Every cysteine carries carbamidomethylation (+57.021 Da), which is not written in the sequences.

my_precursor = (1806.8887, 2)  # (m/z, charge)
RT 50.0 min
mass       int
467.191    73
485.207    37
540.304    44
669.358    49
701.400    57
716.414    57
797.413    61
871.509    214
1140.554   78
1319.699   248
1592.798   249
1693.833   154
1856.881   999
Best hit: QSQSAPLTVEEQIMTIYTGTN[Deamidated]GYLDGLEIGQVR
Certainty: low, 60%
Neutral mass: 3611.763 Da
Annotated peaks: y6 at 701.400, y8 at 871.509, y12 at 1319.699, y15 at 1592.798, y16 at 1693.833, y17 at 1856.881, b5-17 at 485.207, internal PLTVE at 540.304

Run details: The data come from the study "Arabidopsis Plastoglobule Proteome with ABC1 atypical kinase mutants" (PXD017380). Sample from Arabidopsis thaliana. Recorded for this sample: strain: Col-0; time: 2.5 weeks growth; medium: soil, 16 hour photoperiod. Digested with trypsin. Data acquired on Q Exactive.